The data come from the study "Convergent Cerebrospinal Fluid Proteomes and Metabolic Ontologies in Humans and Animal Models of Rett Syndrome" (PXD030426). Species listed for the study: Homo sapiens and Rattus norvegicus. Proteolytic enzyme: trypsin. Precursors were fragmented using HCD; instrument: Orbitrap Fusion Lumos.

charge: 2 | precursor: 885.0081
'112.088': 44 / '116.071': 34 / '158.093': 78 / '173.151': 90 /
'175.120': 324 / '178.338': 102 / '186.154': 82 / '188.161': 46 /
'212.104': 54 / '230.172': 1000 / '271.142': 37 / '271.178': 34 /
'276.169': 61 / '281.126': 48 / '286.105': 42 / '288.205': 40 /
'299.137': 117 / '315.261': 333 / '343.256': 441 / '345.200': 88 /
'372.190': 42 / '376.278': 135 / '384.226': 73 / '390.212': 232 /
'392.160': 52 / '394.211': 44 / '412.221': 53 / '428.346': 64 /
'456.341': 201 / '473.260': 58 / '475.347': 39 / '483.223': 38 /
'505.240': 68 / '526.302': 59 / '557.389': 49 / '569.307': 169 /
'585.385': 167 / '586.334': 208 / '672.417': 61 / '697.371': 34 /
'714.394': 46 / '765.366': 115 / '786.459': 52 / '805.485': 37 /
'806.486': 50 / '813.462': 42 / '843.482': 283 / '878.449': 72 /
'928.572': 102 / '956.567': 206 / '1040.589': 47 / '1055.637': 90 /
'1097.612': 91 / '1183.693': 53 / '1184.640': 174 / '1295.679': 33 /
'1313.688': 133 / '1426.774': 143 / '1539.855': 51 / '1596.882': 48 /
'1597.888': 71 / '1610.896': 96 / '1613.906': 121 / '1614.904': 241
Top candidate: [TMT6plex]-LLESGGGLVQPGGSLR [secure, 99%]
Monoisotopic mass: 1768.0046 Da | Precursor mass error: -1.7 ppm | Intensity explained: 68% | Measured neutral mass: 1768.002 Da | Residues the ladder does not order: P11-S14
Peak labels: 230.172 tag ion, 343.256 b1, 315.261 a1, 175.120 y1, 843.482 b7, 586.334 y6, 956.567 b8, 456.341 b2, 1184.640 y13, 569.307 y6-NH3, 585.385 b3, 1426.774 y15, 1313.688 y14, 299.137 PGGS internal, 928.572 a8, 1097.612 y12, 1055.637 b9, 158.093 y1-NH3, 428.346 a2, 672.417 b4, 212.104 PGG internal, 1183.693 b10, 412.221 PGGSL internal, 786.459 b6, 557.389 a3, 1040.589 y11, 714.394 y7, 112.088 immonium R-NH3, 813.462 y8, 288.205 y2, 271.178 y2-NH3, 697.371 y7-NH3, 1295.679 y14-H2O
Probably mixed in: [TMT6plex]-DQYELLC[Carbamidomethyl]LDNTR, 2+, precursor 884.94. Ions: 276.169 y2, 390.212 y3, 473.260 b2, 505.240 y4, 765.366 b4, 878.449 b5